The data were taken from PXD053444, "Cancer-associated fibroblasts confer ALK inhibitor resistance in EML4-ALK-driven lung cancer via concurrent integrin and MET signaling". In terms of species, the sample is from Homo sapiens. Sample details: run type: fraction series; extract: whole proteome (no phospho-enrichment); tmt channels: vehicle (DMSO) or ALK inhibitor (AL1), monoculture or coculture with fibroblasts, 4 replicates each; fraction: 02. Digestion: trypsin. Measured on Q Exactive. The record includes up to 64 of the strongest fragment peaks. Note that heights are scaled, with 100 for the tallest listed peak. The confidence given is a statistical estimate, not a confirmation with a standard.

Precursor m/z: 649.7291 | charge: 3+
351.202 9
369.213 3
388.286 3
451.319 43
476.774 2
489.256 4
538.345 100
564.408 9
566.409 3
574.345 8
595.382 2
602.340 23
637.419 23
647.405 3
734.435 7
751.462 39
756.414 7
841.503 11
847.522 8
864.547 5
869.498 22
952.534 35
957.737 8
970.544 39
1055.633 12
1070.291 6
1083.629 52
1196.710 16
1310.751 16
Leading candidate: AFRNIPGITLLNVSK(tmtpro)
ID confidence: 99%
Chemical formula: C83[13C]7H152N22[15N]2O23 | Monoisotopic mass: 1946.1638 Da | Mass error: +0.9 ppm | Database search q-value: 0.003 | Species: Homo sapiens | Neutral mass: 1946.165 Da | Residues the ladder does not order: A1-N4, P6-G7, V13-S14
Annotation:
369.213 internal-PGIT
451.319 y1
476.774 b9-18^2
489.256 b4
574.345 a5
595.382 internal-PGITLL
602.340 b5
637.419 y3
734.435 y4-17
751.462 y4
756.414 b7
841.503 a8
847.522 y5-17
864.547 y5
869.498 b8
952.534 b9-18
970.544 b9
1055.633 a10
1083.629 b10
1196.710 b11
1310.751 b12